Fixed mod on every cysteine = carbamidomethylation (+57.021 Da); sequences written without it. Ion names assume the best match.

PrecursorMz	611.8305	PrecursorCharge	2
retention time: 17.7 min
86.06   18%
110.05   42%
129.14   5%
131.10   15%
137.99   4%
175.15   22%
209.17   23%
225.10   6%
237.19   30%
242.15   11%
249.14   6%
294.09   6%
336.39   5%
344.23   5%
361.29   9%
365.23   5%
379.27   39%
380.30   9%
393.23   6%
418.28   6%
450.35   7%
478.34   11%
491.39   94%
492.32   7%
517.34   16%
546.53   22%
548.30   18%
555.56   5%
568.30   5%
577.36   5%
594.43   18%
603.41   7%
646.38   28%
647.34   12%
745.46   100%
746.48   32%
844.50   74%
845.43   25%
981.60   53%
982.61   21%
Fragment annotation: y1 +R = 175.15, y3 +QD = 418.28, y4 +V = 517.34, y5 +E = 646.38, y6 +V = 745.46, y7 +V = 844.50, y8 +H = 981.60, y8(2+) = 491.39, y9(2+) +Q = 555.56, b2 +LQ = 242.15, b3 +H = 379.27, b4 +V = 478.34, b5 +V = 577.36, y9-H2O(2+) = 546.53, b2-NH3 = 225.10, b3-H2O = 361.29, a4 = 450.35, Imm-H = 110.05, b3 iso1 = 380.30, y5 iso1 = 647.34, y6 iso1 = 746.48, y7 iso1 = 845.43, y8 iso1 = 982.61
Peptide call: LQHVVEVQDR [firm, 99%]
Molecular formula: C52H87N17O17; Error: -0.1 ppm; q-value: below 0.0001; Precursor neutral mass: 1221.646 Da; Residues whose order the peaks leave open: Q8-D9

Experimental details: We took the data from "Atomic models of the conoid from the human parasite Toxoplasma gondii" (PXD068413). Sample species: Toxoplasma gondii. The proteins underwent trypsin digestion. Spectra were acquired on Orbitrap Eclipse. MS2 resolution: low (0.5 m/z tolerance).